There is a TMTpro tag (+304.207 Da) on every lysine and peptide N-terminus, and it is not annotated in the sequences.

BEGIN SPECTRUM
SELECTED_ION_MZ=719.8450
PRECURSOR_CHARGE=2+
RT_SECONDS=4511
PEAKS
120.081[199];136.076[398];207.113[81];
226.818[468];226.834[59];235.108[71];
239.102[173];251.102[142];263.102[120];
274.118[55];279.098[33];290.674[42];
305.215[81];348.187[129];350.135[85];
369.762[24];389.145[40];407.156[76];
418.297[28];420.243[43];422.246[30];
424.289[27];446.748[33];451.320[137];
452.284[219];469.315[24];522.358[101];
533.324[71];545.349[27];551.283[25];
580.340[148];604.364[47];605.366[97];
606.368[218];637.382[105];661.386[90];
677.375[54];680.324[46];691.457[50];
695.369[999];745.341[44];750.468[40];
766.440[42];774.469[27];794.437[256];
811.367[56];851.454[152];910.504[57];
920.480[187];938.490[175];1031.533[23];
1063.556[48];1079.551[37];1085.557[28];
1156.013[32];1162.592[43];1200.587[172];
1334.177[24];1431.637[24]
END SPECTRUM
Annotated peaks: y_2 = 239.10 | b_1 = 452.28 | b_2 = 580.34 | b_3 = 695.37 | b_4 = 794.44 | b_5 = 851.45 | b_6 = 938.49 | b_7 = 1085.56 | b_8 = 1200.59 | b_6-H2O = 920.48 | a_1 = 424.29 | a_4 = 766.44 | internal-SF-CO = 207.11 | internal-SF = 235.11 | internal-DY-CO = 251.10 | internal-FD = 263.10 | internal-DY = 279.10 | internal-SFD = 350.14 | internal-GSFD = 407.16 | Imm-F = 120.08 | Imm-Y = 136.08 | cleaved tag = 305.22
First choice: FQDVGSFDYG, high
Molecular formula: C60[13C]7H92N12[15N]2O21 | Calculated monoisotopic mass: 1437.6737 Da | Precursor mass error: +1.2 ppm | Explained intensity: 61% | Bonds covered: 8 of 9 | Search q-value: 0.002 | Measured neutral mass: 1437.675 Da | Termini: one end was not made by the enzyme | Order taken from the database: Y9-G10

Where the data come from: Digested with trypsin. Instrument: Orbitrap Fusion Lumos.